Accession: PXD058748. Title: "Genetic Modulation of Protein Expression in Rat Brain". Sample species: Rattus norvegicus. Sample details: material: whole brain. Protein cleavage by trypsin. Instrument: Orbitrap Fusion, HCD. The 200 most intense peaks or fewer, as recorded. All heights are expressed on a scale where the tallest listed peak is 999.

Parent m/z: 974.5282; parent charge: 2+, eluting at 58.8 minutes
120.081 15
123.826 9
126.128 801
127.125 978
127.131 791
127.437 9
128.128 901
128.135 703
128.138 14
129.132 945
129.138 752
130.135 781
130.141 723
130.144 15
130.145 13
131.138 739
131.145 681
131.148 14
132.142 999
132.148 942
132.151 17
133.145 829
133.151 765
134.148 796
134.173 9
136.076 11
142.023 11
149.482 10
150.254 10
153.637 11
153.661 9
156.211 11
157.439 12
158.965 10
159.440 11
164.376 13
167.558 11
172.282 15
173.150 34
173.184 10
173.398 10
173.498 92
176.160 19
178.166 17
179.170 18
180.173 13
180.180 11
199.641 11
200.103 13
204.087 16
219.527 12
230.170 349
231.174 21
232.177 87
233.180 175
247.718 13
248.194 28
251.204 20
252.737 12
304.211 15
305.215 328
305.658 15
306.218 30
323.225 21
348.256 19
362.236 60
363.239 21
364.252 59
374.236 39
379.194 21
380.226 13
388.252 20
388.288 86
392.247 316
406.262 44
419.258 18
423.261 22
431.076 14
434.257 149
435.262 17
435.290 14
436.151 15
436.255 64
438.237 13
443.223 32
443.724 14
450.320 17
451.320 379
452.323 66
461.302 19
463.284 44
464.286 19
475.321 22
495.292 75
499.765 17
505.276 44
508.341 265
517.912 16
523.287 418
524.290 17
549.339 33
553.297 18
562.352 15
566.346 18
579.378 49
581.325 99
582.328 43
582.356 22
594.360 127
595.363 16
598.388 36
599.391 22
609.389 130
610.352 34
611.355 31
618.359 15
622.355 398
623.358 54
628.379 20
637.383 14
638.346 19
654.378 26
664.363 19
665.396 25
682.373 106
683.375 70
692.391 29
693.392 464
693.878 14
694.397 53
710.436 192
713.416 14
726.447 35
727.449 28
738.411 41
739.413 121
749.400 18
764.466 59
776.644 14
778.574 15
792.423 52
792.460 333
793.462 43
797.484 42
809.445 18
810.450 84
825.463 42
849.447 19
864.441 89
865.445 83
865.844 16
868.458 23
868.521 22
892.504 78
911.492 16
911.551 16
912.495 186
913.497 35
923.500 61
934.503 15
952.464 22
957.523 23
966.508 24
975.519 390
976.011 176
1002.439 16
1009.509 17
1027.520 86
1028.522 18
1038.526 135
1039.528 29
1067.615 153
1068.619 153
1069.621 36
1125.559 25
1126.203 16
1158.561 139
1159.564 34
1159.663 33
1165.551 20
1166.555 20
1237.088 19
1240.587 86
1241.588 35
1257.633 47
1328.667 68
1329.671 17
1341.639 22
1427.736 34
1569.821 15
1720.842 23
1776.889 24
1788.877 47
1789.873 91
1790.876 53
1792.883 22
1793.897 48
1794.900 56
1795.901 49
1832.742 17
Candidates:
  [TMTpro]-SIVSVMDSDTTGK[TMTpro], very high
Theoretical neutral mass: 1947.0480 Da; Error: -3.2 ppm; Explained intensity: 66%; Backbone bonds with an ion: 10 of 12; From protein: RCG44332 (Capns2, A6KD57); Position in protein: 125-137; Taxon: Rattus norvegicus
Annotation: 126.128 -> reporter; 127.125 -> reporter; 127.131 -> reporter; 128.128 -> reporter; 128.135 -> reporter; 128.138 -> reporter; 129.132 -> reporter; 129.138 -> reporter; 130.135 -> reporter; 130.141 -> reporter; 130.144 -> reporter; 130.145 -> reporter; 131.138 -> reporter; 131.145 -> reporter; 131.148 -> reporter; 132.142 -> reporter; 132.148 -> reporter; 132.151 -> reporter; 133.145 -> reporter; 133.151 -> reporter; 134.148 -> reporter; 305.215 -> intact tag; 306.218 -> intact tag isotope; 364.252 -> a1; 392.247 -> b1; 451.320 -> y1; 452.323 -> y1 isotope; 508.341 -> y2; 609.389 -> y3; 710.436 -> y4; 825.463 -> y5; 912.495 -> y6; 913.497 -> y6 isotope; 1009.509 -> y7-H2O; 1027.520 -> y7; 1028.522 -> y7 isotope; 1158.561 -> y8; 1159.564 -> y8 isotope; 1257.633 -> y9